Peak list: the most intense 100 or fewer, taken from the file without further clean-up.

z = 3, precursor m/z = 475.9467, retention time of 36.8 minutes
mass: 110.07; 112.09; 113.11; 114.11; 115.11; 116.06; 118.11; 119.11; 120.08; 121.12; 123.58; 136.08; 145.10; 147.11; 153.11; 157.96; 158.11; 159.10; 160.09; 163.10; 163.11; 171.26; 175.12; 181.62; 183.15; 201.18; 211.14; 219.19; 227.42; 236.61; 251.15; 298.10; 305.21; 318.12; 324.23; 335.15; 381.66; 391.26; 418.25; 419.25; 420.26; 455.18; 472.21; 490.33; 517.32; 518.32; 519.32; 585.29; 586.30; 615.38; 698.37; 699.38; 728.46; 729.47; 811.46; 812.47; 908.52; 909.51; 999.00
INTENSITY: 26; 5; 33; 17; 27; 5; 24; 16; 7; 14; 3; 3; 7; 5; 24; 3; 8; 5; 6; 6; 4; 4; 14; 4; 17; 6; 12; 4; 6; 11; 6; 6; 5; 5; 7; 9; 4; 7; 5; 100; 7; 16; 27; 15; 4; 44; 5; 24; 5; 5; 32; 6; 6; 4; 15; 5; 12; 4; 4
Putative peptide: (itraq8)-NVPLLIHC(cam)R (prob. 99%)
Modified residues: an iTRAQ 8-plex tag on the N-terminus and carbamidomethylation on C8 | Calculated monoisotopic mass: 1424.8229 Da | Mass error: -3.2 ppm | Matched intensity: 81% | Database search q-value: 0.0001 | Neutral mass: 1424.818 Da | Order not shown by the fragments: none
Peak labels: imm H 110.07; imm R-17 112.09; reporter ion 113.11; reporter ion 114.11; reporter ion 115.11; reporter ion 118.11; reporter ion 119.11; reporter ion 121.12; y1 175.12; int. PL-28 183.15; int. PL 211.14; y3^2+ 236.61; int. IH 251.15; int. HC(cam) 298.10; y2-17 318.12; int. PLL 324.23; y2 335.15; a1 391.26; b1 419.25; b1 13C 420.26; y3-17 455.18; y3 472.21; a2 490.33; b2 518.32; b2 13C 519.32; y4 585.29; y4 13C 586.30; b3 615.38; y5 698.37; y5 13C 699.38; b4 728.46; y6 811.46; y6 13C 812.47; y7 908.52; y7 13C 909.51

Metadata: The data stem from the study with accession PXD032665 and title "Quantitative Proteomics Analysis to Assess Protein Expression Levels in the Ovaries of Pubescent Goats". Taxon: Capra hircus. The sample: strain: Anhui white goat; material: ovary; itraq mix: prepubertal and pubertal ovaries. Digest: trypsin. Which instrument? Q Exactive HF.